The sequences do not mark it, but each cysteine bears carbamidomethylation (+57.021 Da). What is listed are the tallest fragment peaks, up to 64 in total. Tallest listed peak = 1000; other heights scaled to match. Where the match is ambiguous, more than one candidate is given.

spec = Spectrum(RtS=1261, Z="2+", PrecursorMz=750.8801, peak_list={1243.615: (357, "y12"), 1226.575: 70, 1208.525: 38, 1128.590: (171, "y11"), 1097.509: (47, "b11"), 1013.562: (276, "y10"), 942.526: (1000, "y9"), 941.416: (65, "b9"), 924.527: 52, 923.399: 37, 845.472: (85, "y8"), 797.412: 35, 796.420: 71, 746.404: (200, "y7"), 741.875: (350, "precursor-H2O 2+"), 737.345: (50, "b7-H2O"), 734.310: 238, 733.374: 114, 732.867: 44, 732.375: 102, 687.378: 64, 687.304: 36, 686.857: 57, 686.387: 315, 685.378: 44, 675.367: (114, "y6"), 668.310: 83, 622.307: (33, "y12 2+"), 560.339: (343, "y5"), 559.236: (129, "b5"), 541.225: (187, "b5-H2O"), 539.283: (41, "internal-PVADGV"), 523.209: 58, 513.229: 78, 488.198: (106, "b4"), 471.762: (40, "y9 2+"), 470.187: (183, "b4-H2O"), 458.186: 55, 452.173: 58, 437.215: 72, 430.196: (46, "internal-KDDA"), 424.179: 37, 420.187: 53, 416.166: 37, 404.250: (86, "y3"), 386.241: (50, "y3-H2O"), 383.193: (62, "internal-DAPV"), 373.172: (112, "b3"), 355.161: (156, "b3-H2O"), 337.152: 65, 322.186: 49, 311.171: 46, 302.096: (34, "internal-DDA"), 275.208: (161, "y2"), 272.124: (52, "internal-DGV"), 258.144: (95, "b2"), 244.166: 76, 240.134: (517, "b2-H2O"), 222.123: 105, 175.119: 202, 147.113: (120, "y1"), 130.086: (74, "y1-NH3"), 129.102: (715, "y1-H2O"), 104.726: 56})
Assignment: EKDDAPVADGVEKK - confident, 99%
Chemical formula: C63H105N17O25
Bonds covered: 11 of 13
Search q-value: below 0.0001
Protein's organism: Mus musculus

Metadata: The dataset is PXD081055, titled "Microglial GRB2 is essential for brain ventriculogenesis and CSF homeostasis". Source organism: Mus musculus. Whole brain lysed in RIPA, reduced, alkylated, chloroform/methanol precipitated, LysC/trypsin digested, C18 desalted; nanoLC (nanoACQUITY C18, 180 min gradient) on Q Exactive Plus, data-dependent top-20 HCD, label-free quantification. Proteins were cut into peptides with trypsin. Tandem mass spectra were obtained on Q Exactive Plus by means of HCD fragmentation.